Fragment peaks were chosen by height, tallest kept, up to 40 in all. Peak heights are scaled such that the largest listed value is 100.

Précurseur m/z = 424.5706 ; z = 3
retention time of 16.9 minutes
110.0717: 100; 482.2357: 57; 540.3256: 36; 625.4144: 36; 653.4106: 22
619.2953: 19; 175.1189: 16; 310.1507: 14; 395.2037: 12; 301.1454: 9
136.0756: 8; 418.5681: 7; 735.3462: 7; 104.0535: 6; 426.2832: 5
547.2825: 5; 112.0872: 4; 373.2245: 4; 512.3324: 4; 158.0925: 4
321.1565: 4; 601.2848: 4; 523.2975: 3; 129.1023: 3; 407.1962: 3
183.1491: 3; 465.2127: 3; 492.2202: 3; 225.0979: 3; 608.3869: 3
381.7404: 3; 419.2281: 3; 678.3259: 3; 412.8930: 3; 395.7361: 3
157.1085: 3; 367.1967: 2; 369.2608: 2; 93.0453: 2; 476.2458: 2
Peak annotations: {"175.1189": "y1", "395.2037": "y3", "482.2357": "y4", "619.2953": "y5", "310.1507": "y5 2+", "369.2608": "b3", "426.2832": "b4", "540.3256": "b5", "653.4106": "b6", "395.7361": "b7 2+", "157.1085": "y1-H2O", "158.0925": "y1-NH3", "321.1565": "y2-NH3", "465.2127": "y4-NH3", "601.2848": "y5-H2O", "301.1454": "y5-H2O 2+", "523.2975": "b5-NH3", "512.3324": "a5", "625.4144": "a6", "418.5681": "precursor-H2O 3+", "225.0979": "int(HS)", "110.0717": "imm. H", "112.0872": "imm. R-NH3", "136.0756": "imm. Y"}
Best candidate: RLVGNLHSGYR - 99%
Modifications: none; Molecular formula: C55H90N20O15; Calculated mass: 1270.6895 Da; Bond coverage: 7 of 10; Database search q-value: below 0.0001; From protein: TIGR02265 family protein (MXAN_7352, Q1CVW3); Taxon: Myxococcus xanthus
Probable co-eluting peptide: LGMATEAR (2+), giving y4 476.2458, y5 547.2825, y6 678.3259, y7 735.3462

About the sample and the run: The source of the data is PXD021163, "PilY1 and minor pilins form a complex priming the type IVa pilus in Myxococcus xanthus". Source species: Myxococcus xanthus DK 1622. Sample conditions: strain: DK1622 derivative. Proteins were digested with trypsin. Acquired on Q Exactive.